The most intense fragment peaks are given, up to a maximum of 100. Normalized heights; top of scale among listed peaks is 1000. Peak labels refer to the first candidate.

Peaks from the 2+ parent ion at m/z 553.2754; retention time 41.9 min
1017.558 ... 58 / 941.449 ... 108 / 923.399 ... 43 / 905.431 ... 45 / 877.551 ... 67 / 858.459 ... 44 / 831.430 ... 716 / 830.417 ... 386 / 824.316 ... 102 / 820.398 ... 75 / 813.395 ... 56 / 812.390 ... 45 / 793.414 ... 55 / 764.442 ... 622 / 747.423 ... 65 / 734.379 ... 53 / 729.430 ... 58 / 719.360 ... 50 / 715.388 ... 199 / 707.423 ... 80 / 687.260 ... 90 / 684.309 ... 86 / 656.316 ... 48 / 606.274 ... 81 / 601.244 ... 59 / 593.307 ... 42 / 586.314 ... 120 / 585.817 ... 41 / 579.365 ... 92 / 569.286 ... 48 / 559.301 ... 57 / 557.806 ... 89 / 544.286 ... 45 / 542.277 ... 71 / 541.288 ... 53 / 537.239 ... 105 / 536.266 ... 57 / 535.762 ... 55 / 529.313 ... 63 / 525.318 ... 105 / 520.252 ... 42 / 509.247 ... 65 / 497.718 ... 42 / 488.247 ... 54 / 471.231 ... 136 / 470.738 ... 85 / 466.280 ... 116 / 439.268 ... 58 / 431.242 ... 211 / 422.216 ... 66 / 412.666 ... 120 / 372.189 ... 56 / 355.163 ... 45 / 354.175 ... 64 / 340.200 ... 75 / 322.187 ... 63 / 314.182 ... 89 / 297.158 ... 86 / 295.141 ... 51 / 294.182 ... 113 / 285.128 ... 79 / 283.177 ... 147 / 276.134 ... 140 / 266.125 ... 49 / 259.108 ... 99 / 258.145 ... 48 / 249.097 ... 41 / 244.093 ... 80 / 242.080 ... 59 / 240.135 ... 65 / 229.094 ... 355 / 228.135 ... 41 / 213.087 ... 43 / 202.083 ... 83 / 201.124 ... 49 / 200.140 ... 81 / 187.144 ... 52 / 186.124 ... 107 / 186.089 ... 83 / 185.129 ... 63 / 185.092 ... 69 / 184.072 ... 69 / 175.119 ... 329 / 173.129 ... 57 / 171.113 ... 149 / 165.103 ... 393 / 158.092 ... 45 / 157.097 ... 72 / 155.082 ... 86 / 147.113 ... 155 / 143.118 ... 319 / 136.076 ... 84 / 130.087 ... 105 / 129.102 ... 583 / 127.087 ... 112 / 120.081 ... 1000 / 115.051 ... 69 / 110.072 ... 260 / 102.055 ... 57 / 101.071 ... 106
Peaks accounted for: immonium F 120.081; y1-H2O 129.102; y7 830.417; immonium H 110.072; y3 431.242; y6 715.388; y1 147.113; b2 276.134; y8-NH3²⁺ 471.231; y2 294.182; y8-NH3 941.449; immonium Q 101.071; y1-NH3 130.087; b2-NH3 259.108; y8-H2O²⁺ 470.738; y4-NH3 542.277; internal GVQH 422.216; y4 559.301; y7-NH3 813.395; y4-H2O 541.288
ID: FQDGVQHFK
Reliability: 0.99
PTMs: none
Formula: C51H72N14O14
Calculated monoisotopic mass: 1104.5352 Da
Mass error: +0.9 ppm
Bond coverage: 6 of 8
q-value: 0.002
Order not shown by the fragments: F1-Q2, G4-V5
Likely also present: GGNLGQIYKR (2+), giving b2 115.051; y1 175.119; b3 229.094; y3 466.280; y4 579.365; y5 707.423; y6 764.442

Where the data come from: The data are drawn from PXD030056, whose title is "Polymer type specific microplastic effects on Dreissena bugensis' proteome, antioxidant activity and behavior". Taxonomy: Dreissena rostriformis bugensis. Conditions of this sample: material: digestive gland. The proteins had been digested by trypsin. Run on Q Exactive HF-X.